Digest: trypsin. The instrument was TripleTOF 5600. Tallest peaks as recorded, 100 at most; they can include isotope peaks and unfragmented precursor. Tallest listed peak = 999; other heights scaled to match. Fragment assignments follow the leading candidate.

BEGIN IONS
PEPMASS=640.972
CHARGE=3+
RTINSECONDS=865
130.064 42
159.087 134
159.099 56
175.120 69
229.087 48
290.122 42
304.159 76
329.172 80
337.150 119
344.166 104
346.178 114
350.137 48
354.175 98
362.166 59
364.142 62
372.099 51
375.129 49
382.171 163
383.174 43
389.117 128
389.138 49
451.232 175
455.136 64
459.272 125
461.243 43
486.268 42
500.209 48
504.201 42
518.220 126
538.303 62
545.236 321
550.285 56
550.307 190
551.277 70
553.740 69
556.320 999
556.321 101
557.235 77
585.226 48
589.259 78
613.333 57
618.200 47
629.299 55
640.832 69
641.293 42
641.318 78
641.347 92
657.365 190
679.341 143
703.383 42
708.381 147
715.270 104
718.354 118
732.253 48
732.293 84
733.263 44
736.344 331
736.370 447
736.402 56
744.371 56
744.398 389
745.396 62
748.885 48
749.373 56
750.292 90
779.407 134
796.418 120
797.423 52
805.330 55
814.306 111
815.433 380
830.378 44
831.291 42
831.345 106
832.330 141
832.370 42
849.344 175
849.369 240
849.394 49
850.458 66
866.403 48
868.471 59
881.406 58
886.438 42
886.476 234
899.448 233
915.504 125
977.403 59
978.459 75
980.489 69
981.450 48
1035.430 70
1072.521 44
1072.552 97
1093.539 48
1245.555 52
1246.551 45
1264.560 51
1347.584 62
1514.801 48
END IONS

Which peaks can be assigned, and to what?
y1	175.120
y4	346.178
y5	459.272
y6	556.320
y7	657.365
y8	744.398
y9	815.433
y10	886.476
y11	1072.552
b3	389.117
b6	750.292
b7	849.344
b8	1035.430
b11	1264.560
y10-H2O	868.471
y15-H2O	1514.801
b3-NH3	372.099
b7-H2O	831.345
b7-NH3	832.330
b12-H2O	1347.584
internal-PYTVWA	718.354
y8 13C	745.396

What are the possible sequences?
NNC[Carbamidomethyl]PYTVWAASTPIGGGR
ID confidence: 99%
Competing matches: n/a